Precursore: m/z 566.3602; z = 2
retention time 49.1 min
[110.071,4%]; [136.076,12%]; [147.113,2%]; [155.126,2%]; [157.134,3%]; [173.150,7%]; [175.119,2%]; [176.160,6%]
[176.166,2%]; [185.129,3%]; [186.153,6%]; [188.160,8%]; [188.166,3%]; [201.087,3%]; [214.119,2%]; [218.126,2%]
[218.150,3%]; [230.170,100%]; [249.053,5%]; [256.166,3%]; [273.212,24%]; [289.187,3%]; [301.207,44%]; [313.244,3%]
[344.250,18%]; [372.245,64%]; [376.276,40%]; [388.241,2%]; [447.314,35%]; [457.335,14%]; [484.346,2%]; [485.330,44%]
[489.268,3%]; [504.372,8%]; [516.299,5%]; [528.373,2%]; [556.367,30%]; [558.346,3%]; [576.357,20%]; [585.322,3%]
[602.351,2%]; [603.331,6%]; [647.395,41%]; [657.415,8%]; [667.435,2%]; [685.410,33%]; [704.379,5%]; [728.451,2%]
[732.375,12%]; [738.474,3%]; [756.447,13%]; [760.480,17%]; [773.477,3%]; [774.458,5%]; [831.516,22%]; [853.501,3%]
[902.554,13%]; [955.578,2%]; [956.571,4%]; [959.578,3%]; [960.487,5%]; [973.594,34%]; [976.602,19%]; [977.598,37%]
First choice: (tmt)-AAIAEAK(tmt) [confident, 99%]
Mods: a TMT 6/10/11-plex tag on the N-terminus and a TMT 6/10/11-plex tag on K7 | Chemical formula: C45[13C]8H92N10[15N]2O14 | Theoretical neutral mass: 1130.7065 Da | Error: -0.6 ppm | Matched intensity: 70% | Bonds covered: 6 of 6 | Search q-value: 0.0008 | Protein match: aldehyde dehydrogenase (NAD(+)) (Aldh7A1, Q8SXQ1) | Location: 382-388 | Residues whose order the peaks leave open: none
Assignments:
m/z 157.134: int AI-CO
m/z 185.129: int AI
m/z 201.087: int AE
m/z 230.170: intact tag
m/z 256.166: int AIA
m/z 273.212: a(1)
m/z 301.207: b(1)
m/z 344.250: a(2)
m/z 372.245: b(2)
m/z 376.276: y(1)
m/z 447.314: y(2)
m/z 457.335: a(3)
m/z 485.330: b(3)
m/z 528.373: a(4)
m/z 556.367: b(4)
m/z 558.346: y(3)-H2O
m/z 576.357: y(3)
m/z 647.395: y(4)
m/z 657.415: a(5)
m/z 685.410: b(5)
m/z 728.451: a(6)
m/z 756.447: b(6)
m/z 760.480: y(5)
m/z 831.516: y(6)

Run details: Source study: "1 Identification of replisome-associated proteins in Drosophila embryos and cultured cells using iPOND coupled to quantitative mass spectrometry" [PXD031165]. The sample was obtained from Drosophila melanogaster. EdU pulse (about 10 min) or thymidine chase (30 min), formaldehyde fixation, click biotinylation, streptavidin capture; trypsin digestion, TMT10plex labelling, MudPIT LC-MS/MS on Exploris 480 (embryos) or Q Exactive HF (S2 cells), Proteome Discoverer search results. Conditions of this sample: extract: iPOND streptavidin pull-down of EdU-labelled nascent chromatin; multiplexed conditions: EdU pulse and thymidine chase replicates. Cleaved with trypsin. Fragmented using HCD.